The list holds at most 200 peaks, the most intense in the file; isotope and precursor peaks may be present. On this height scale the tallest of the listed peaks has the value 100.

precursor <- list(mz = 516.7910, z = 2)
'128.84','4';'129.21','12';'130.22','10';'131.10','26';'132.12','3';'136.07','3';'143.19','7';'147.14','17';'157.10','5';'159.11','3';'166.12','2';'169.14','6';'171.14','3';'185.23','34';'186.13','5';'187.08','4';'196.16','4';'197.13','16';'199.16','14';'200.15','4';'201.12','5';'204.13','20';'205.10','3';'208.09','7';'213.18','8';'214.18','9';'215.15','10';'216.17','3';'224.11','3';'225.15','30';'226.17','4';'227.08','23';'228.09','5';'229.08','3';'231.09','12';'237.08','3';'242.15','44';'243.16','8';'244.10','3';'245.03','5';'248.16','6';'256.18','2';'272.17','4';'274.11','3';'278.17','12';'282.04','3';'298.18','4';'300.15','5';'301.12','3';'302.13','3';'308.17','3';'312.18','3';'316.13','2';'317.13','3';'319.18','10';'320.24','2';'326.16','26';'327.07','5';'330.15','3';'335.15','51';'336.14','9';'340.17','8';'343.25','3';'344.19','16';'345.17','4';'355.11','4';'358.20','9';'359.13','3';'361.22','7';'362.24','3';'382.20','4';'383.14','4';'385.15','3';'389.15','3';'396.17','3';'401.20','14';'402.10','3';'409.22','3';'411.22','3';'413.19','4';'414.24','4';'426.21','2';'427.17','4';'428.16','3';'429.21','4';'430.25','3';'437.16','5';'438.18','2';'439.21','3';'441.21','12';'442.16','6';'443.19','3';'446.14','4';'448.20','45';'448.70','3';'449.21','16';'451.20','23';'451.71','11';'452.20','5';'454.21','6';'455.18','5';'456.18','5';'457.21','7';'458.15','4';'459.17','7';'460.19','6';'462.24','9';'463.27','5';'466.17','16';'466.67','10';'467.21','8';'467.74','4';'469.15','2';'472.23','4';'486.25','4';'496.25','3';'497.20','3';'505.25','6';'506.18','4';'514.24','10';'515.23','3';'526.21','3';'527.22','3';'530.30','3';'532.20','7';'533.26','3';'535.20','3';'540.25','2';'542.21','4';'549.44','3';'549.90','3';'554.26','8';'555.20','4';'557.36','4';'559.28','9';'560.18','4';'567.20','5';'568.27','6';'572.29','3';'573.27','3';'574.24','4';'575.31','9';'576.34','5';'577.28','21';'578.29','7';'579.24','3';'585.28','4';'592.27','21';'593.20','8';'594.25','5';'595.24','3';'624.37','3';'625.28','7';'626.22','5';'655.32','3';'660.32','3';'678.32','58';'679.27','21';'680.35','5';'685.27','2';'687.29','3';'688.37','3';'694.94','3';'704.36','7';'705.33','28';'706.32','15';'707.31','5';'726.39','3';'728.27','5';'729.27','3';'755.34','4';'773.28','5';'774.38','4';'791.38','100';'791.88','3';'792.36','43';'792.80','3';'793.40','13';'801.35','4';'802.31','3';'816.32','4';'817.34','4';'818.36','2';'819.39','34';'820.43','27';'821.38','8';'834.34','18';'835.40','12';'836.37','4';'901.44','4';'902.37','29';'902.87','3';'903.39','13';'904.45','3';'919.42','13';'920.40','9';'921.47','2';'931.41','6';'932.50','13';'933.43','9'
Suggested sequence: IQITEIGMK, probability 99%
Elemental formula: C45H81N11O14S; Monoisotopic mass: 1031.5685 Da; Matched intensity: 27%; Source protein: Uncharacterized protein (Tery_3159, Q10ZN7); Residues: 62-70; Species: Trichodesmium erythraeum; Neutral mass: 1031.567 Da; Order not fixed by the main ion series: none
Explained peaks: y1 at 147.14; a2 at 214.18; b2-H2O at 224.11; b2-NH3 at 225.15; b2 at 242.15; y2 at 278.17; y3 at 335.15; b4-NH3 at 439.21; y4 at 448.20; y5-H2O at 559.28; b5-NH3 at 568.27; y5 at 577.28; y5 isotope at 578.29; b5 at 585.28; y6 at 678.32; y6 isotope at 679.27; y7 at 791.38; y8 at 919.42; y8 isotope at 920.40

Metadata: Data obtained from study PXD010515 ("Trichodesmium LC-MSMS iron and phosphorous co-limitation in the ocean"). The specimen is from Trichodesmium erythraeum IMS101. Sample conditions: strain: IMS101. Digestion enzyme: trypsin. Mass spectrometer: Orbitrap Fusion. The fragment scans are low resolution (about ±0.5 m/z).